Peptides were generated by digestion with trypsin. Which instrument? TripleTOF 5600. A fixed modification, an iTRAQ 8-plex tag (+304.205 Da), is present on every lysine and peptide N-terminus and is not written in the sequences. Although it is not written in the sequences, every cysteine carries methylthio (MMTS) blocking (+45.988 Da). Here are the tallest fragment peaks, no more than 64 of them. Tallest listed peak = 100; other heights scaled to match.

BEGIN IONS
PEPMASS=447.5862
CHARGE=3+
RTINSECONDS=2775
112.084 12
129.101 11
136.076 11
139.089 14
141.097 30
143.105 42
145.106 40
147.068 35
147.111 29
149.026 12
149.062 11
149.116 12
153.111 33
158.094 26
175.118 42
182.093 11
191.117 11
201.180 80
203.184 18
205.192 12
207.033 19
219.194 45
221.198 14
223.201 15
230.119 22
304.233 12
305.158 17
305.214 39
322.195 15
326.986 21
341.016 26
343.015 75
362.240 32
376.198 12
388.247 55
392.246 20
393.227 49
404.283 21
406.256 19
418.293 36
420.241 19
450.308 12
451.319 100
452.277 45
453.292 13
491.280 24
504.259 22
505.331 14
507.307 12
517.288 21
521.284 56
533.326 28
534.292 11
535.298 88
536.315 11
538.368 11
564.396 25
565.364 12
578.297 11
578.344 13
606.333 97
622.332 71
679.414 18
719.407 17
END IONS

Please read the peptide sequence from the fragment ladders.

The precursor is at m/z 447.5862, its charge is 3+, and its neutral mass is 1339.737 Da.

y ladder, read from the C-terminal end, beginning with water plus a proton (19.018):
y1 175.118: +156.100 = R
y3 393.227: +218.109 = maybe A + F; order not shown
y4 521.284: +128.057 = Q
y5 622.332: +101.048 = T
From the final y ion to the whole peptide (MH+): 718.41 = unidentified residues

b-ion ladder, read starting at the N-terminus, from a single proton (1.007):
b1 406.256: +405.249 = T with the terminal +304.21
b2 535.298: +129.042 = E
b3 606.333: +71.035 = A
b4 719.407: +113.074 = L/I

Partial sequence: TEALTQ<gap 218.109>R. L = Leu or Ile.

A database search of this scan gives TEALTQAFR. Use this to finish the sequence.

Gap 218.109 -> AF (218.106)
Peptide mass: 1339.740 Da (calculated).

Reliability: 99%
Annotated peaks: 175.118 (y1) | 393.227 (y3) | 521.284 (y4) | 622.332 (y5) | 406.256 (b1) | 535.298 (b2) | 606.333 (b3) | 719.407 (b4) | 158.094 (y1-NH3) | 305.158 (y2-NH3) | 376.198 (y3-NH3) | 504.259 (y4-NH3) | 517.288 (b2-H2O) | 507.307 (a2) | 578.344 (a3)